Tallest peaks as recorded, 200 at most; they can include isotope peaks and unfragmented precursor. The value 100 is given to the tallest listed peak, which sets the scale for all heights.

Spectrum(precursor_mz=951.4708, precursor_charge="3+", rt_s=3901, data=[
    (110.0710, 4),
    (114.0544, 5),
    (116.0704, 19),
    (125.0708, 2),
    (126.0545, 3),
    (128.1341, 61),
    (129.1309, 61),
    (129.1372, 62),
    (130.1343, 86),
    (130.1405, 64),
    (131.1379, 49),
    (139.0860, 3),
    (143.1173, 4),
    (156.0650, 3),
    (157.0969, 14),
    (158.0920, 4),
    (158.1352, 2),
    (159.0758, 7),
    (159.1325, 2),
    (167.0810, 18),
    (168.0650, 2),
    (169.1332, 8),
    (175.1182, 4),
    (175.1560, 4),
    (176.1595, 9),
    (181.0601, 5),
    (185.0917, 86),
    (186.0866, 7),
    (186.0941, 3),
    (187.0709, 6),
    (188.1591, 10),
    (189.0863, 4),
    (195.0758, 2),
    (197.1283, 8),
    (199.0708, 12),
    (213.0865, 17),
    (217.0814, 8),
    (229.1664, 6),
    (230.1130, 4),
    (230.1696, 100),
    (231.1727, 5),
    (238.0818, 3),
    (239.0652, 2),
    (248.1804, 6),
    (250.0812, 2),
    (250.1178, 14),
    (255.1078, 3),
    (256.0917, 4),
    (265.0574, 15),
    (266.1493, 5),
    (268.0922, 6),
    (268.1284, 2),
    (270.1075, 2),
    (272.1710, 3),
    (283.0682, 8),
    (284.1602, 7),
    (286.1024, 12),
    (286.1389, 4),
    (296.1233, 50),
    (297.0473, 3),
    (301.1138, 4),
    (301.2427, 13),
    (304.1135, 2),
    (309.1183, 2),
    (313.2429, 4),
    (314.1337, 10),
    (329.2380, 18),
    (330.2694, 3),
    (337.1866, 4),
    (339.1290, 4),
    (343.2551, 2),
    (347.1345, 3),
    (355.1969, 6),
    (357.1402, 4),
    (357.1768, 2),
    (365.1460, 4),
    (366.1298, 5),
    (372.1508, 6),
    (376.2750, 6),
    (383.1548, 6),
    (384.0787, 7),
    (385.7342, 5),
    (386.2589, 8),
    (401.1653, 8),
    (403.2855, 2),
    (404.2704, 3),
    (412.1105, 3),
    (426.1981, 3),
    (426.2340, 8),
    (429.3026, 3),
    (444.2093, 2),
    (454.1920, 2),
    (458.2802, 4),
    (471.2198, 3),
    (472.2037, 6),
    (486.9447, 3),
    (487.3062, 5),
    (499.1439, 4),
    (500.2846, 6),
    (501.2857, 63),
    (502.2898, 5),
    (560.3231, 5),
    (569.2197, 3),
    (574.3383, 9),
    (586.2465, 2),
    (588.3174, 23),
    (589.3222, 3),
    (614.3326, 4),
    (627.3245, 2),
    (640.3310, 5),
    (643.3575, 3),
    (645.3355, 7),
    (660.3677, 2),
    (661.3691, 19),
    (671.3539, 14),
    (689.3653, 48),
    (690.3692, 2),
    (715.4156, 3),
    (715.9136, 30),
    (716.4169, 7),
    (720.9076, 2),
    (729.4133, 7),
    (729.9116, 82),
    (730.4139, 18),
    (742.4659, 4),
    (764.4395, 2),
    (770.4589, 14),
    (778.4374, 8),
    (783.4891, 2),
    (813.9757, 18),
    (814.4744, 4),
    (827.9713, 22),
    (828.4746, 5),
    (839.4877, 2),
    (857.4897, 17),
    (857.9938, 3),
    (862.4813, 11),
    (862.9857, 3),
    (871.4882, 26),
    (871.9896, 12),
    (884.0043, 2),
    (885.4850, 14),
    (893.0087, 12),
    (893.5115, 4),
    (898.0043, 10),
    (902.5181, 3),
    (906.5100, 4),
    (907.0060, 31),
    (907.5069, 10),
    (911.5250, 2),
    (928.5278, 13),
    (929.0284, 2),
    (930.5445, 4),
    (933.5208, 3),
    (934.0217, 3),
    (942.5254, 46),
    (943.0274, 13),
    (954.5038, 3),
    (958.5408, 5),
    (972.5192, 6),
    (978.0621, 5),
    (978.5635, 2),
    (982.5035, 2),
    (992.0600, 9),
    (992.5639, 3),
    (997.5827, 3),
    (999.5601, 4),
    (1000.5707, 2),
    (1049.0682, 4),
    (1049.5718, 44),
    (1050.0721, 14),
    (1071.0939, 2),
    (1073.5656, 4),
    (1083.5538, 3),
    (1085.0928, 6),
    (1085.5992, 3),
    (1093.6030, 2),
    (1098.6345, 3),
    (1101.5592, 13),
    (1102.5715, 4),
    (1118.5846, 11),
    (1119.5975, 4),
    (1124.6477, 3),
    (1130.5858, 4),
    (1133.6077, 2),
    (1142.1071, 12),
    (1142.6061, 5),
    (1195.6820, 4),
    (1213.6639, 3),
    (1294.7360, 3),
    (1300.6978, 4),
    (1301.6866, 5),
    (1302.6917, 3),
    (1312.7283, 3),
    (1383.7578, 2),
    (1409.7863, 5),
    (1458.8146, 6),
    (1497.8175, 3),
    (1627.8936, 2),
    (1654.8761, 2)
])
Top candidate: (tmt)-VGDSTPVSEK(tmt)PVSAAVDANASES(ph)P 0.98
Modifications: a TMT 6/10/11-plex tag on the N-terminus, a TMT 6/10/11-plex tag on K10 and phosphorylation on S23
Elemental formula: C112[13C]8H197N28[15N]2O47P
Theoretical neutral mass: 2851.3894 Da
Error: +0.4 ppm
Intensity explained: 73%
Source protein: Golgi reassembly-stacking protein 2 (GORASP2, Q9H8Y8)
Species: Homo sapiens
Measured neutral mass: 2851.391 Da
Residues whose order the peaks leave open: P6-V7
Peak identities: 116.0704 (y1) | 128.1341 (reporter) | 129.1309 (reporter) | 129.1372 (reporter) | 130.1343 (reporter) | 130.1405 (reporter) | 131.1379 (reporter) | 158.0920 (internal-AN-CO) | 159.0758 (internal-SA) | 169.1332 (internal-PV-CO) | 185.0917 (y2-H3PO4) | 186.0866 (internal-AN) | 186.0941 (y2-H3PO4 isotope) | 187.0709 (internal-DA) | 189.0863 (internal-ST) | 197.1283 (internal-PV) | 199.0708 (internal-SE-H2O) | 217.0814 (internal-SE) | 230.1130 (internal-SAA) | 230.1696 (cleaved tag) | 231.1727 (cleaved tag isotope) | 265.0574 (y2-H2O) | 266.1493 (internal-PVS-H2O) | 268.1284 (internal-STP-H2O) | 283.0682 (y2) | 284.1602 (internal-PVS) | 286.1024 (internal-DST-H2O) | 286.1389 (internal-STP) | 297.0473 (internal-ES(ph)) | 301.1138 (internal-DAN) | 301.2427 (a1) | 304.1135 (internal-DST) | 314.1337 (y3-H3PO4) | 329.2380 (b1) | 355.1969 (internal-PVSA) | 357.1768 (internal-AAVD) | 372.1508 (internal-DANA) | 384.0787 (internal-SES(ph)) | 386.2589 (b2) | 401.1653 (y4-H3PO4) | 412.1105 (y3) | 426.2340 (internal-PVSAA) | 472.2037 (y5-H3PO4) | 487.3062 (internal-EK(tmt)) | 499.1439 (y4) | 501.2857 (b3) | 502.2898 (b3 isotope) | 560.3231 (a4) | 574.3383 (internal-SEK(tmt)) | 586.2465 (y6-H3PO4) | 588.3174 (b4) | 589.3222 (b4 isotope) | 661.3691 (a5) | 671.3539 (b5-H2O) | 689.3653 (b5) | 690.3692 (b5 isotope) | 720.9076 (b10-H2O++) | 729.9116 (b10++) | 730.4139 (b10++ isotope) | 770.4589 (internal-PVSEK(tmt)) | 778.4374 (b11++) | 827.9713 (b12++) | 828.4746 (b12++ isotope) | 857.4897 (a7) | 862.4813 (b13-H2O++) | 862.9857 (b13-H2O++ isotope) | 871.4882 (b13++) | 871.9896 (b13++ isotope) | 885.4850 (b7) | 898.0043 (b14-H2O++) | 907.0060 (b14++) | 907.5069 (b14++ isotope) | 933.5208 (b15-H2O++) | 934.0217 (b15-H2O++ isotope) | 942.5254 (b15++) | 943.0274 (b15++ isotope) | 954.5038 (b8-H2O) | 972.5192 (b8) | 992.0600 (b16++) | 992.5639 (b16++ isotope) | 1049.5718 (b17++) | 1050.0721 (b17++ isotope) | 1073.5656 (a9) | 1083.5538 (b9-H2O) | 1085.0928 (b18++) | 1085.5992 (b18++ isotope) | 1101.5592 (b9) | 1102.5715 (b9 isotope) | 1133.6077 (b19-NH3++) | 1142.1071 (b19++) | 1142.6061 (b19++ isotope) | 1458.8146 (b10)

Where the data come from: The sample analysed here came from Homo sapiens. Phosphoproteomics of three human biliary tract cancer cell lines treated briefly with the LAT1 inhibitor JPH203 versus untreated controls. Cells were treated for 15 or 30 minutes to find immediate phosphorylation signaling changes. Tryptic phosphopeptides enriched by Fe(III)-IMAC, TMT 10-plex labeled, mixed, high pH C18 fractionated; nano LC-MS/MS on Q Exactive, MS2-based TMT quantitation. Sample details: material: biliary tract cancer cells; strain: KKU-213; time: 30 min; extract: Fe(III)-IMAC phosphopeptide enrichment. Digestion protease: trypsin. Source instrument: Q Exactive.